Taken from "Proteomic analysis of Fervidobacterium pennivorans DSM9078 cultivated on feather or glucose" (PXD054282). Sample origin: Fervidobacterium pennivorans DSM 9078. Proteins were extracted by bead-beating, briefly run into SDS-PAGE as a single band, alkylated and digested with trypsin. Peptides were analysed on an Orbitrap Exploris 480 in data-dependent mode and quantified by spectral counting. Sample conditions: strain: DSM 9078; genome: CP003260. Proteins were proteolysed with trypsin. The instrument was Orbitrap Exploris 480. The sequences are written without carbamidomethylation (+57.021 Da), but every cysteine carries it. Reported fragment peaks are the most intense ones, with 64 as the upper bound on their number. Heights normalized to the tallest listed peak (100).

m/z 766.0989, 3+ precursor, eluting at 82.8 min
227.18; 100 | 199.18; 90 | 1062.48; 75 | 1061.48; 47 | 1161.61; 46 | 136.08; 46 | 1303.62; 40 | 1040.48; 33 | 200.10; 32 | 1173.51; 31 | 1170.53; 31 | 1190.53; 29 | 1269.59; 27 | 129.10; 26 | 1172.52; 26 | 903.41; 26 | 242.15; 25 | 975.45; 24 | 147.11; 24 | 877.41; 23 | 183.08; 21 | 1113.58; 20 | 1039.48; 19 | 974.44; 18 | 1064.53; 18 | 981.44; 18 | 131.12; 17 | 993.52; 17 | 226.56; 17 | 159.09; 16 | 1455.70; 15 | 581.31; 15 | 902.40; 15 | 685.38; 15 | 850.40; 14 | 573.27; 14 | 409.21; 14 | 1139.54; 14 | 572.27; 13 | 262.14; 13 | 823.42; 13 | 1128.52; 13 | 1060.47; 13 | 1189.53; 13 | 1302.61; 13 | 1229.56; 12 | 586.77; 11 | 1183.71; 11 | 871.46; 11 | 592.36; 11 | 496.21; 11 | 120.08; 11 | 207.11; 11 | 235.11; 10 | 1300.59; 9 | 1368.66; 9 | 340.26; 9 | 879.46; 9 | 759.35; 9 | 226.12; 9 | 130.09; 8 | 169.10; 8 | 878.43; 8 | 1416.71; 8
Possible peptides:
  RFPNAVWLEPGKQALETVLK - 0.60
Observed mass: 2295.275 Da
Peak identities:
Imm-F 120.08
y1-H2O 129.10
y1-NH3 130.09
y1 147.11
Imm-W 159.09
y11^2 592.36
b6 685.38
b7 871.46
b9 1113.58
y11 1183.71
Likely interfering peptide: AQSEQGELSVVMCDIDNFKK/3 at m/z 766.70, with b2 200.10, y7 879.46, y8 1039.48, y9 1170.53, y10 1269.59, y11 1368.66, y12 1455.70